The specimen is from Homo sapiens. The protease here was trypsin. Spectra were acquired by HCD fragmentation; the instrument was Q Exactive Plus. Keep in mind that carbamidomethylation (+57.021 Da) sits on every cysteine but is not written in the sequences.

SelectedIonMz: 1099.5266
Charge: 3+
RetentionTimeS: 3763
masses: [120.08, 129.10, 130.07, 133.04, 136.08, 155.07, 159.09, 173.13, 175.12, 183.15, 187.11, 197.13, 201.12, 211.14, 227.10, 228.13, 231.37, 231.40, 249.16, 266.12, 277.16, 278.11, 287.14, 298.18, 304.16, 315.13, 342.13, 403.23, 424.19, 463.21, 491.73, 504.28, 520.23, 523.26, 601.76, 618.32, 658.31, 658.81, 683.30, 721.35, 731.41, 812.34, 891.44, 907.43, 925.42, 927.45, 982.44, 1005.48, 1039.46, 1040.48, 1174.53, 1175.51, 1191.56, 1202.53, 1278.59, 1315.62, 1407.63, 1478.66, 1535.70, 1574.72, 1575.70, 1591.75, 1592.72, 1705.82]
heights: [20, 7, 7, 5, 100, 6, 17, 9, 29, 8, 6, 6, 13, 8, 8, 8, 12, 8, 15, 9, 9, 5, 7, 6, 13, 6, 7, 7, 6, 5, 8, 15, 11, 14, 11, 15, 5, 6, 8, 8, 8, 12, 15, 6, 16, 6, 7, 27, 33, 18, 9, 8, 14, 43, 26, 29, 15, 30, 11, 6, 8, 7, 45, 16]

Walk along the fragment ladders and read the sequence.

The 3+ precursor ion, m/z 1099.5266, has neutral mass 3295.558 Da.

We read the y series from the C-terminus, starting from water plus a proton (19.018):
y1 175.12: +156.10 = R
y2 304.16: +129.04 = E
y3 403.23: +99.07 = V
y4 504.28: +101.05 = T
y5 618.32: +114.04 = N
y6 731.41: +113.09 = L/I
y7 891.44: +160.03 = C(+57.02)
y8 1005.48: +114.04 = N
y9 1191.56: +186.08 = W
y10 1278.59: +87.03 = S
y11 1407.63: +129.04 = E
y(n) 1535.70: +128.07 = possibly Q, or A + G (order not shown)
y(n) 1592.72: +57.02 = G
y(n) 1705.82: +113.10 = L/I
MH+ exceeds the last y ion by 1590.75, corresponding to a gap that this step does not resolve

b series, N-terminal end first, starting from the mass of a proton (1.007):
b2 266.12: +265.11 = possibly H + Q (order not shown)
b4 424.19: +158.07 = possibly A + S, or G + T (order not shown)
b5 523.26: +99.07 = V
b6 683.30: +160.04 = C(+57.02)
b7 812.34: +129.04 = E
b8 925.42: +113.08 = L/I
b9 982.44: +57.02 = G
b10 1039.46: +57.02 = G
b11 1202.53: +163.07 = Y
b12 1315.62: +113.09 = L/I
b14 1591.75: +276.13 = possibly E + F, or L/I + Y (order not shown)

Together the steps give [265.11][158.07]VCELGGYL[276.13]LG[128.07]ESWNCLNTVER, with each open stretch written as its mass. Any L could be I.

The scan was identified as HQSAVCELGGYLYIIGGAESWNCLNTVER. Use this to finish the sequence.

- HQ: calculated 265.117, observed 265.11
- SA: calculated 158.069, observed 158.07
- YI: calculated 276.147, observed 276.13
- GA: calculated 128.059, observed 128.07
Its calculated mass is 3295.539 Da, and the precursor gives 3295.558.

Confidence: 99%
Peak annotations:
y1	175.12
y2	304.16
y3	403.23
y4	504.28
y5	618.32
y6	731.41
y7	891.44
y8	1005.48
y9	1191.56
y10	1278.59
y11	1407.63
y13	1535.70
y14	1592.72
y15	1705.82
b2	266.12
b4	424.19
b5	523.26
b6	683.30
b7	812.34
b8	925.42
b8++	463.21
b9	982.44
b9++	491.73
b10	1039.46
b10++	520.23
b11	1202.53
b11++	601.76
b12	1315.62
b12++	658.31
b13	1478.66
b14	1591.75
y2-NH3	287.14
y9-NH3	1174.53
y14-NH3	1575.70
b14-NH3	1574.72
int(TV-CO)	173.13
int(TV)	201.12
int(LN)	228.13
int(YL-CO)	249.16
int(YL)	277.16
int(GGY)	278.11
int(GGAE)	315.13
imm. C(cam)	133.04
imm. Y	136.08
imm. W	159.09
b12++ iso1	658.81